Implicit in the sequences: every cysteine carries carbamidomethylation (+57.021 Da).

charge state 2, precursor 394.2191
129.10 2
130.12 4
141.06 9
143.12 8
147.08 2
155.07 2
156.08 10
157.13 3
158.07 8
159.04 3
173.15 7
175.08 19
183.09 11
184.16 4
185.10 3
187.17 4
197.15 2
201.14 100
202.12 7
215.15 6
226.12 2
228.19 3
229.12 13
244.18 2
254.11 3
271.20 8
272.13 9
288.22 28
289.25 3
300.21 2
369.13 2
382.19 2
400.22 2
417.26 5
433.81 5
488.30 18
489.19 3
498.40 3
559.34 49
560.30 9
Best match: DLAAELR
Chance of being right: 99%
Mods: none
Matched intensity: 71%
Protein match: Glycine--tRNA ligase (glyS, A0R0R9)
Location: 385-391
Taxon: Mycolicibacterium smegmatis
Observed mass: 786.424 Da
Stretches of unproven order: D1-L2
Marked peaks:
a2	201.14
y5	559.34
y2	288.22
y1	175.08
y4	488.30
b2	229.12
y5+i	560.30
a3	272.13
y2-NH3 or y5-H2O^2	271.20
y1-NH3	158.07
y3	417.26
y4+i	489.19
y3-NH3	400.22
b3	300.21

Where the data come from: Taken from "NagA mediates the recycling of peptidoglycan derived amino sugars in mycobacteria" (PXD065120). Source species: Mycolicibacterium smegmatis. The sample: material: whole cells; medium: Middlebrook 7H9; time: mid-exponential phase (OD600 0.8); genotype: nagA deletion mutant. Protein cleavage by trypsin. Source instrument: Orbitrap Fusion. Fragment m/z values are accurate only to about 0.5.